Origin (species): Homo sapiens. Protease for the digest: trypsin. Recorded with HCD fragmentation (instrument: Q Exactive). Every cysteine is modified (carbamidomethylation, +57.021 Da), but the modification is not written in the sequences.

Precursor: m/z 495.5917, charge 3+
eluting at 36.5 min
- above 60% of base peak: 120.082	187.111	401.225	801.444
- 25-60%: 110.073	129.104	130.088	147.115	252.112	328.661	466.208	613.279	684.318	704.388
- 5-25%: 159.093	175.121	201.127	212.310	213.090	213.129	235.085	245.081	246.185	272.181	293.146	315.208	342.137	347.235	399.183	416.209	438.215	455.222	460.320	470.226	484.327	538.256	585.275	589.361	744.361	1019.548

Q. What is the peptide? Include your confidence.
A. DVNHFAPDELTVK
Estimated probability: 0.99

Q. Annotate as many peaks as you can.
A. [(110.073, "H immonium"), (120.082, "F immonium"), (129.104, "y1-18"), (130.088, "y1-17"), (147.115, "y1"), (187.111, "a2"), (201.127, "int. TV"), (213.090, "int. PD"), (245.081, "int. DE"), (246.185, "y2"), (252.112, "int. NH"), (347.235, "y3"), (399.183, "int. NHF"), (401.225, "y7^2"), (438.215, "a4"), (455.222, "int. PDEL"), (460.320, "y4"), (466.208, "b4"), (589.361, "y5"), (613.279, "b5"), (684.318, "b6"), (704.388, "y6"), (801.444, "y7"), (1019.548, "y9")]

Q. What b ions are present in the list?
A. b4, b5 and b6.

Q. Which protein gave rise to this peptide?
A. Heat shock protein beta-1 (HSPB1, P04792), residues 100 to 112.

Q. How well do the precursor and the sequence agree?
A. theoretical_mz=495.5842; error=+15.2 ppm.